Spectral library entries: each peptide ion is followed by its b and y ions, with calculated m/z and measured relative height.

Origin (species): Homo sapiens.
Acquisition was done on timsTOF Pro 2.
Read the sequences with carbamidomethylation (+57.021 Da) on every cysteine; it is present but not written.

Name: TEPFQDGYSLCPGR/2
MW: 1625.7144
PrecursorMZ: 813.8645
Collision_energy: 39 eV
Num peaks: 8
328.150 59 b_3
329.193 80 y_3
489.224 87 y_4
602.308 100 y_5
689.340 73 y_6
909.425 65 y_8
1024.452 43 y_9
1152.510 30 y_10

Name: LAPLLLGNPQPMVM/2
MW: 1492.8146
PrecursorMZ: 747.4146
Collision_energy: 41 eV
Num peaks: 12
380.167 15 y_3
477.220 100 y_4
508.349 38 b_5
605.279 38 y_5
621.433 34 b_6
678.455 28 b_7
702.331 52 y_6
792.498 22 b_8
873.396 26 y_8
1017.609 37 b_10
1099.564 60 y_10
1212.648 4 y_11

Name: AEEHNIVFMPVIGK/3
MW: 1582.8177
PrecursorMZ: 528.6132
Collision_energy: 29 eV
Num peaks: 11
317.218 37 y_3
322.694 54 y_6^2+
347.661 46 b_6^2+
416.287 30 y_4
513.340 53 y_5
581.231 45 b_5
644.380 43 y_6
694.315 100 b_6
791.448 19 y_7
793.384 31 b_7
940.452 31 b_8

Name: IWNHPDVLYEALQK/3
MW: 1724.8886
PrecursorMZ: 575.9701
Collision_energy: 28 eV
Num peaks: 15
300.171 46 b_2
431.714 55 b_7^2+
459.293 56 y_4
551.273 53 b_4
588.319 47 y_10^2+
588.335 75 y_5
713.870 70 y_12^2+
751.398 100 y_6
806.910 61 y_13^2+
862.421 73 b_7
864.483 32 y_7
963.551 43 y_8
975.505 24 b_8
1078.578 30 y_9
1175.631 24 y_10

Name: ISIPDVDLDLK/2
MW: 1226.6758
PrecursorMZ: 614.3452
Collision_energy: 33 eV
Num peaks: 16
201.123 8 b_2
260.197 4 y_2
314.207 4 b_3
375.224 8 y_3
488.308 9 y_4
526.287 11 b_5
603.335 18 y_5
625.356 4 b_6
702.403 34 y_6
740.383 7 b_7
817.430 19 y_7
853.467 3 b_8
914.483 100 y_8
968.494 4 b_9
1027.567 10 y_9
1114.599 4 y_10

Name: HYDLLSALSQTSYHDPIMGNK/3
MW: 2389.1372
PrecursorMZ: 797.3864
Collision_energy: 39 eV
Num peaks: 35
301.130 39 b_2
318.177 52 y_3
416.156 48 b_3
449.218 48 y_4
456.224 56 y_8^2+
529.241 36 b_4
581.271 32 y_10^2+
631.795 44 y_11^2+
642.325 40 b_5
659.354 63 y_6
729.357 42 b_6
739.341 70 y_13^2+
740.359 43 b_13^2+
774.381 32 y_7
800.394 33 b_7
808.889 53 b_14^2+
831.401 35 y_15^2+
866.402 40 b_15^2+
874.917 43 y_16^2+
911.440 100 y_8
913.478 36 b_8
931.459 49 y_17^2+
971.471 40 b_17^2+
988.001 54 y_18^2+
1000.510 39 b_9
1036.991 16 b_18^2+
1045.515 40 y_19^2+
1074.504 35 y_9
1127.046 63 y_20^2+
1128.568 46 b_10
1161.536 30 y_10
1262.583 52 y_11
1316.648 40 b_12
1390.642 62 y_12
1477.674 15 y_13

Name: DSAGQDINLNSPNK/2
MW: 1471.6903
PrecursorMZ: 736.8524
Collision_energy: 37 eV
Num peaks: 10
331.125 72 b_4
358.208 61 y_3
445.241 27 y_4
559.283 16 y_5
672.367 52 y_6
786.410 100 y_7
899.495 64 y_8
1014.521 43 y_9
1199.601 77 y_11
1270.639 47 y_12

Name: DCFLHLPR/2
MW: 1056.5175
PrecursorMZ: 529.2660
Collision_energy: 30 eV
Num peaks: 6
272.172 47 y_2
276.065 49 b_2
423.133 83 b_3
522.315 96 y_4
635.399 100 y_5
782.467 86 y_6

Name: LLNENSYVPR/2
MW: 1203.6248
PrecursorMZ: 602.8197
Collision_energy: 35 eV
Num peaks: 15
227.175 11 b_2
272.172 20 y_2
341.218 9 b_3
371.240 19 y_3
470.261 3 b_4
534.303 23 y_4
584.304 11 b_5
621.336 52 y_5
671.336 9 b_6
735.378 66 y_6
834.399 5 b_7
864.421 74 y_7
933.468 4 b_8
978.464 100 y_8
1091.548 24 y_9

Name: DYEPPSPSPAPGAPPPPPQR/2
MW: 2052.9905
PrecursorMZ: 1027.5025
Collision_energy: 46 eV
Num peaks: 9
497.283 58 y_4
594.336 81 y_5
689.278 84 b_6
691.389 60 y_6
788.441 100 y_7
1013.553 70 y_10
1181.643 55 y_12
1266.564 53 b_13
1365.727 64 y_14